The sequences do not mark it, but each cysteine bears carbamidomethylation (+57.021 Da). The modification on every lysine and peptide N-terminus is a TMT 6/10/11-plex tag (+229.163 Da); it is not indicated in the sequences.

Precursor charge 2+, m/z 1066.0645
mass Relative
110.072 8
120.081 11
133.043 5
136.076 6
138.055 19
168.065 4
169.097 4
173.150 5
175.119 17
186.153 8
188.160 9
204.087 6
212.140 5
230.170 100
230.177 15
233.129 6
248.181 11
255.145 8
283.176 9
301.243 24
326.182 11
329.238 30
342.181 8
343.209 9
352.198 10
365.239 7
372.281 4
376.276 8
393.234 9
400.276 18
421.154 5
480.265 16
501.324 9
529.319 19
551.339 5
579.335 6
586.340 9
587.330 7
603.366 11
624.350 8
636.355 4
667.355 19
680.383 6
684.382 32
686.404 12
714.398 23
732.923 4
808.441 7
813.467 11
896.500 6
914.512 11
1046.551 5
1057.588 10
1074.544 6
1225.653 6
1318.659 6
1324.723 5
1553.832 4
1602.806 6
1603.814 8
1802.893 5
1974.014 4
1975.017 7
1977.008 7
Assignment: VAEGQVTCPYLPPFPAR [99%]
Formula: C95[13C]4H152N23[15N]O26S; Calculated monoisotopic mass: 2130.1135 Da; Mass error: +0.5 ppm; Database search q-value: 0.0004; From protein: Large ribosomal subunit protein mL38 (MRPL38, Q96DV4); Protein positions: 245-261; Order taken from the database: P9-L11, P13-F14, P15-A16
Marked peaks: 175.119 is y1, 343.209 is y3, 587.330 is y5, 684.382 is y6, 1057.588 is y9, 1318.659 is y11, 1602.806 is y14, 1802.893 is y16, 329.238 is b1, 400.276 is b2, 529.319 is b3, 586.340 is b4, 714.398 is b5, 813.467 is b6, 914.512 is b7, 1074.544 is b8, 326.182 is y3-NH3, 667.355 is y6-NH3, 896.500 is b7-H2O, 301.243 is a1, 372.281 is a2, 501.324 is a3, 686.404 is a5, 1046.551 is a8, 169.097 is int(PA), 342.181 is int(PPF), 421.154 is int(CPY), 120.081 is Imm-F, 133.043 is Imm-C(cam), 136.076 is Imm-Y, 230.170 is cleaved tag, 1603.814 is y14+i

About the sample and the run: This sample is of Homo sapiens origin. Sample conditions: run type: fraction series; material: cells; fraction: 5. Cleaved with trypsin. Tandem mass spectra were obtained on Q Exactive HF by means of HCD fragmentation.